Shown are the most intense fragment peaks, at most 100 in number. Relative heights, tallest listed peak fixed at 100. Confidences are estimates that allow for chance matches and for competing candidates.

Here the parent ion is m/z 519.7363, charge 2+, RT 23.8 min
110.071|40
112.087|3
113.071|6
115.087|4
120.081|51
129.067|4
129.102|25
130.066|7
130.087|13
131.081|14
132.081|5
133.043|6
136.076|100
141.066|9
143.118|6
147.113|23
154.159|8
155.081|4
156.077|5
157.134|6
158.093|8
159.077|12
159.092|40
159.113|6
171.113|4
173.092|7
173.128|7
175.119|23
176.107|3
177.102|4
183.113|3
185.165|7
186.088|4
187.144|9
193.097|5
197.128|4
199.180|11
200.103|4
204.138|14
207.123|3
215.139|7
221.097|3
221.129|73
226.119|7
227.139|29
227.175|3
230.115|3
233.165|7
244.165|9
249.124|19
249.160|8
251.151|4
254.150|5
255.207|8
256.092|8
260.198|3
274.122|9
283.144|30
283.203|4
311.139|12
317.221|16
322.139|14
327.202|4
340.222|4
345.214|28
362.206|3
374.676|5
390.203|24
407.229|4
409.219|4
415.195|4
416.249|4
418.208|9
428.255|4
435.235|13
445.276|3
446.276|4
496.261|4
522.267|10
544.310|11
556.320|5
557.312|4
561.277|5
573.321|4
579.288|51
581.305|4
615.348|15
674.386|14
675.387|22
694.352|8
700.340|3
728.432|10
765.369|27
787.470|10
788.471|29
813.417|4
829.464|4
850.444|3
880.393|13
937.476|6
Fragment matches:
175.119,y1 +R
435.235,y3 +PY
522.267,y4 +S
579.288,y5 +G
765.369,y6 +W
880.393,y7 +D
159.077,b2 +AS
158.093,y1-NH3
418.208,y3-NH3
561.277,y5-H2O
374.676,y6-NH3²⁺
141.066,b2-H2O
256.092,b3-H2O
131.081,a2
112.087,immonium R-NH3
136.076,immonium Y
159.092,immonium W
Peptide candidates: {"ASDWGSPYR": "99%"}
Theoretical neutral mass: 1037.4567 Da; Precursor mass error: +1.3 ppm; Explained intensity: 30%; Bonds covered: 6 of 8; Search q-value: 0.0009; From protein: Protocadherin Fat 3 (FAT3, Q8TDW7); Species: Homo sapiens; Residues the ladder does not order: A1-S2, P7-Y8
Further peaks fit a co-eluting peptide: TFITQQGIK (2+, m/z 518.30): y1 147.113, b2 249.124, y2 260.198, y3 317.221, b3 362.206, y4 445.276, y6 674.386, y7 787.470

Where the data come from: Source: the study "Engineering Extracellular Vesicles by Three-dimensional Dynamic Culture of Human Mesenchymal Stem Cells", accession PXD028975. The specimen is from Homo sapiens. The sample: strain: primary bone marrow mesenchymal stem cells; material: extracellular vesicles from conditioned medium; treatment: 3D dynamic aggregate culture; medium: alpha-MEM with 10% EV-depleted fetal bovine serum; extract: PEG precipitation, S-trap digest, high pH reversed-phase fractionation. Proteolytic enzyme: trypsin. Mass spectrometer used: Q Exactive HF.